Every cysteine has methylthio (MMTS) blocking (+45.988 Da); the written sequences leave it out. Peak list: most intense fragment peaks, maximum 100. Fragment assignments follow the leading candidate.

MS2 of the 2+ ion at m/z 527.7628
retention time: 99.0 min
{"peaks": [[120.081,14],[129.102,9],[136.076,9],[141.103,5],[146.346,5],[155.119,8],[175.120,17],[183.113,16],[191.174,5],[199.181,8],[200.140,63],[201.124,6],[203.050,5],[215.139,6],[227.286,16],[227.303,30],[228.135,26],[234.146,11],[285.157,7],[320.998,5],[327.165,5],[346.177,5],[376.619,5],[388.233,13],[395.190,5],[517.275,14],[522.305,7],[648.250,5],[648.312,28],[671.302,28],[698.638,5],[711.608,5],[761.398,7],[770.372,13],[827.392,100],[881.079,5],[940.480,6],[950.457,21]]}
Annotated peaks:
imm F 120.08
y1 175.12
a2 200.14
b2 228.14
b3 285.16
y4 522.31
y5 671.30
y6 770.37
y7 827.39
y8 940.48
Best hit: NLGVCSFLR (prob. 99%)
Modified residues: only the fixed ones
Calculated mass: 1053.5100 Da
Precursor mass error: +1.0 ppm
Matched intensity: 52%
Bonds covered: 6 of 8
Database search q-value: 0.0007
Measured neutral mass: 1053.511 Da
Residues whose order the peaks leave open: S6-L8

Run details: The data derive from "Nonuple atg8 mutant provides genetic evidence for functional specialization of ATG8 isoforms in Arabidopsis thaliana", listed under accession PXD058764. Taxonomy: Arabidopsis thaliana. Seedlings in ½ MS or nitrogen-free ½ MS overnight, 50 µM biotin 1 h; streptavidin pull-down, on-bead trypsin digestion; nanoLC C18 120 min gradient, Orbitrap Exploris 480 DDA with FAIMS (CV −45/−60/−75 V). Experimental condition: strain: Col-0; material: seedlings, 7-day-old; extract: streptavidin pull-down of biotinylated proteins, on-bead trypsin digest. Enzyme: trypsin. Instrument = Orbitrap Exploris 480; fragmentation = HCD.